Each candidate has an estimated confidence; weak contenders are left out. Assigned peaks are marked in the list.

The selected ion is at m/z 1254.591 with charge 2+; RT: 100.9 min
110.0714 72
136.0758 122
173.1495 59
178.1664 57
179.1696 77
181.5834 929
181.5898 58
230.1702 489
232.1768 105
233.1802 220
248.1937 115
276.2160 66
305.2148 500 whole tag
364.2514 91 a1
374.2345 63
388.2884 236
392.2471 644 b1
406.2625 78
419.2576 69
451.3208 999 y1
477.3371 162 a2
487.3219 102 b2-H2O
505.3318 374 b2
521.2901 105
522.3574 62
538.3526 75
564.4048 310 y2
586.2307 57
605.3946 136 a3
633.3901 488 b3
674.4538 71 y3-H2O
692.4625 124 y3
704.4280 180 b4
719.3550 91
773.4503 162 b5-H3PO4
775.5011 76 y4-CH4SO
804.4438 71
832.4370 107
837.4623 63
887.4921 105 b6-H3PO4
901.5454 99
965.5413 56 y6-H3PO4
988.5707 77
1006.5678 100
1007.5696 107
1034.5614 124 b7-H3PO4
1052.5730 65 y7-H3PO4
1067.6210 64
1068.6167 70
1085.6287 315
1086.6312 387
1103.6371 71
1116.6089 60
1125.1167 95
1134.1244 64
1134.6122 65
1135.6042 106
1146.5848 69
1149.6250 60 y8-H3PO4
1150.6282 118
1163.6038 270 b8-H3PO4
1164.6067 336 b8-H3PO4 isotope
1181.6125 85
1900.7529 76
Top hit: (+304.21)-SIQAS(+79.97)NFEPSGS(+79.97)M(+15.99)QLK(+304.21)
Reliability: medium, 70%
Alternatives: (+304.21)-SIQAS(+79.97)NFEPS(+79.97)GSM(+15.99)QLK(+304.21), very low, 25%
Precursor neutral mass: 2507.167 Da

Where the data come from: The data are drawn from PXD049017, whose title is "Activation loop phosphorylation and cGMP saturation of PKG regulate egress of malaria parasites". Sample: Plasmodium falciparum 3D7. Conditions of this sample: strain: 3D7; material: schizonts; treatment: compound 2 for 2 h then washout for 15 min; extract: phosphopeptides (SMOAC TiO2 and Fe-NTA), high pH reversed-phase fraction; tmt mix: PKG-GFP control, pkg T695A and pkg T695E lines (rapamycin treated), 3 biological x 2 technical replicates; fraction: 4. Proteins were digested with trypsin. Instrument used: Orbitrap Eclipse. Fragmentation used: HCD.